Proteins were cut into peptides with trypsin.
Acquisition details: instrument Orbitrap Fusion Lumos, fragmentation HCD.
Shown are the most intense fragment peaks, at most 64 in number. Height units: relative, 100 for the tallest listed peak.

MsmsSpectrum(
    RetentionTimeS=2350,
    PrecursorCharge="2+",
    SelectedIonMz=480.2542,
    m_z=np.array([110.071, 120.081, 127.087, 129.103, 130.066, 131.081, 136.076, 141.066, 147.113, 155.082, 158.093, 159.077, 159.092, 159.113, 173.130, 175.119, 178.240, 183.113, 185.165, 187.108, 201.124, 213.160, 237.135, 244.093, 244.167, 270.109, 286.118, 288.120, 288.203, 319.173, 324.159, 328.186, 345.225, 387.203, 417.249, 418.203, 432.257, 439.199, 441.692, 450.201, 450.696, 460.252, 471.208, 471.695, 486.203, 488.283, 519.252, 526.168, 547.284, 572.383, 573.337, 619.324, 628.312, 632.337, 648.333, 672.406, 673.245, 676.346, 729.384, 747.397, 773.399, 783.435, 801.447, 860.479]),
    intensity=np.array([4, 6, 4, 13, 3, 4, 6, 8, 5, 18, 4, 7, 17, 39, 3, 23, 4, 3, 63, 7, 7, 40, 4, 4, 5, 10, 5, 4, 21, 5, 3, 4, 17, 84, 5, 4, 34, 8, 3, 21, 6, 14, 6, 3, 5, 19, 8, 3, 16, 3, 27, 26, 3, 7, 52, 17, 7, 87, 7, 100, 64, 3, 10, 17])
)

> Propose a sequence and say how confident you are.
* SVPGMAEIR (near certain)

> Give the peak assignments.
  175.119 y1
  288.203 y2
  417.249 y3
  488.283 y4
  619.324 y5
  676.346 y6
  773.399 y7
  387.203 y7^2
  187.108 b2
  158.093 y1-NH3
  159.113 a2
  486.203 int(PGMAE)

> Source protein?
NADH-quinone oxidoreductase subunit C (nuoC, Q2RJU5), residues 71 to 79; the same sequence is also encoded elsewhere (other genes: 1).

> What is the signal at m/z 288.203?
That's y2 at m/z 288.203, in other words the last 2 residues (IR), charge 1+.

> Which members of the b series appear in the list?
b2.

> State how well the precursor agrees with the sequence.
The m/z calculates to 480.2526, so the error is +3.4 ppm.